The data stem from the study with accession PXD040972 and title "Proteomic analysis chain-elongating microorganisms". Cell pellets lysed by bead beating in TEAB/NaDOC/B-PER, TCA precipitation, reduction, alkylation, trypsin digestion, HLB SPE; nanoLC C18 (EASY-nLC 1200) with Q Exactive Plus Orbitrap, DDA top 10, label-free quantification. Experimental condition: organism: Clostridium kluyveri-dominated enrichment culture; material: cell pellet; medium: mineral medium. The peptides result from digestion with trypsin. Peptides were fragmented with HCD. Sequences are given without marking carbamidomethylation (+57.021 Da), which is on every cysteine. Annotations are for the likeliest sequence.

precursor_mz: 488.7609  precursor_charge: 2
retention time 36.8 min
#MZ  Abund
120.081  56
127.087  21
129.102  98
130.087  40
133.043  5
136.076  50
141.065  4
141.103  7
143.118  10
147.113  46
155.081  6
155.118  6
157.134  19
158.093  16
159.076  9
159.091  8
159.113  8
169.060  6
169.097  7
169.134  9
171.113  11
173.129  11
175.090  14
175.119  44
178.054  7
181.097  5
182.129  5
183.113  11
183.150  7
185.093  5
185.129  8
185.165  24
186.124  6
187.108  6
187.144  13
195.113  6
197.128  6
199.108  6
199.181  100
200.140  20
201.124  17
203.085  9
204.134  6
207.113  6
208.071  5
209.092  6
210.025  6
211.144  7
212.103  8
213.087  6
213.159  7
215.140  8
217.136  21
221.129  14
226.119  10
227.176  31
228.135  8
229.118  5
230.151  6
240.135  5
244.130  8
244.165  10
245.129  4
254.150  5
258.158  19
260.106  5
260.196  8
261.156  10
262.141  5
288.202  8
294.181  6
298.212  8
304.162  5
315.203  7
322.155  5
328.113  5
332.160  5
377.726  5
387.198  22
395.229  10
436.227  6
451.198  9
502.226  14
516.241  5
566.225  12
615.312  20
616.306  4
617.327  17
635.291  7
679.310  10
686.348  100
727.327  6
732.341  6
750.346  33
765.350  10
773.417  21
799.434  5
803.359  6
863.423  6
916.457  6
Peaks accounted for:
175.119	y1 +R
322.155	y2 +M(ox)
451.198	y3 +E
566.225	y4 +D
679.310	y5 +I
750.346	y6 +A
863.423	y7 +I
227.176	b2 +LI
298.212	b3 +A
158.093	y1-NH3
258.158	y2-CH4SO
387.198	y3-CH4SO
502.226	y4-CH4SO
615.312	y5-CH4SO
686.348	y6-CH4SO
732.341	y6-H2O
799.434	y7-CH4SO
199.181	a2
First choice: LIAIDEM(ox)R
Confidence: high
Lower-ranked matches: none close
Modifications: oxidation on M7
Elemental formula: C41H73N11O14S
Monoisotopic mass: 975.5059 Da
Error: +1.4 ppm
Bonds covered: 7 of 7
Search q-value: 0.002
Order not fixed by the main ion series: none